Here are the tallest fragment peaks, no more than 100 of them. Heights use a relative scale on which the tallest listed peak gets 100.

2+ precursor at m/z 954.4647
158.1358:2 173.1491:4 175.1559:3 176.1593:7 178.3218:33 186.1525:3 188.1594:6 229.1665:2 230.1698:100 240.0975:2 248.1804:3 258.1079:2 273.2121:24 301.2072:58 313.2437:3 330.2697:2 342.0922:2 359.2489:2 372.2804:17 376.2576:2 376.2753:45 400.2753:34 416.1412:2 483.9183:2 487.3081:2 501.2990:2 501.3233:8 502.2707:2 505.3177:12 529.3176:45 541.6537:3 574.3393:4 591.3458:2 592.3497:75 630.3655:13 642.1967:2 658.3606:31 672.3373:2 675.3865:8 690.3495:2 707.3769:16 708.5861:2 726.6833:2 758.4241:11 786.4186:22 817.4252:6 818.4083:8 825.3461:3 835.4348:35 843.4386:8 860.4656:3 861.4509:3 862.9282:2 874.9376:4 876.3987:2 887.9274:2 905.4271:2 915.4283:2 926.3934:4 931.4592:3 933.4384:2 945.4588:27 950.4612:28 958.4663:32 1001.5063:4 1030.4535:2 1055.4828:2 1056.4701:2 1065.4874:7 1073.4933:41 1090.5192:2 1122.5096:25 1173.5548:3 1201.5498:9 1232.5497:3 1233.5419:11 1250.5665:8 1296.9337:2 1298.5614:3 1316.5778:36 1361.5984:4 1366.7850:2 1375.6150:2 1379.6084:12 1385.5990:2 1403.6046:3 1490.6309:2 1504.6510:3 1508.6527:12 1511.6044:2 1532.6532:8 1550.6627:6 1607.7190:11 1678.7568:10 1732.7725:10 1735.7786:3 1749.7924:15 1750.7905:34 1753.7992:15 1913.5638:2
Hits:
1) [TMT6plex]-AVEEQGDDQDSEK[TMT6plex], 99%
Error: -0.7 ppm; Matched intensity: 79%; Backbone bonds with an ion: 12 of 12; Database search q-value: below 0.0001
Assignments: 230.1698 [intact tag], 240.0975 [int EQ-H2O], 258.1079 [int EQ], 273.2121 [a1+], 301.2072 [b1+], 359.2489 [y1-NH3+], 372.2804 [a2+], 376.2753 [y1+], 400.2753 [b2+], 416.1412 [int QGDD], 487.3081 [y2-H2O+], 501.3233 [a3+], 505.3177 [y2+], 529.3176 [b3+], 574.3393 [y3-H2O+], 592.3497 [y3+], 630.3655 [a4+], 658.3606 [b4+], 690.3495 [y4-NH3+], 707.3769 [y4+], 758.4241 [a5+], 786.4186 [b5+], 817.4252 [y5-H2O+], 818.4083 [y5-NH3+], 835.4348 [y5+], 843.4386 [b6+], 933.4384 [y6-NH3+], 945.4588 [precursor-H2O++], 950.4612 [y6+], 958.4663 [b7+], 1055.4828 [b8-H2O+], 1056.4701 [b8-NH3+], 1065.4874 [y7+], 1073.4933 [b8+], 1122.5096 [y8+], 1173.5548 [a9+], 1201.5498 [b9+], 1232.5497 [y9-H2O+], 1233.5419 [y9-NH3+], 1250.5665 [y9+], 1298.5614 [b10-H2O+], 1316.5778 [b10+], 1361.5984 [y10-H2O+], 1375.6150 [a11+], 1379.6084 [y10+], 1385.5990 [b11-H2O+], 1403.6046 [b11+], 1490.6309 [y11-H2O+], 1504.6510 [a12+], 1508.6527 [y11+], 1532.6532 [b12+], 1607.7190 [y12+]

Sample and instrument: The sample was obtained from Mus musculus. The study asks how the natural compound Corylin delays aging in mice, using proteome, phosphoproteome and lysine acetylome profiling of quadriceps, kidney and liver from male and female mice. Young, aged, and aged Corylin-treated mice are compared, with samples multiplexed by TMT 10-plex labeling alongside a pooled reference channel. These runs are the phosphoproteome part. Tissue proteins extracted, trypsin digested, TMT 10-plex labeled and pooled; acetyl-lysine immunoaffinity enrichment, then TiO2 phosphopeptide enrichment of flow-through; 2D nanoLC-MS/MS on Dionex UltiMate 3000 with Orbitrap Fusion Lumos, MS2 quantification. Experimental condition: strain: C57BL/6J; material: quadriceps muscle; extract: TiO2 phosphopeptide enrichment (acetyl-lysine flow-through); sex: female; mixed groups: young, aged, aged + Corylin, pooled reference. Digestion of the proteins employed trypsin. Analysis was carried out on Orbitrap Fusion Lumos.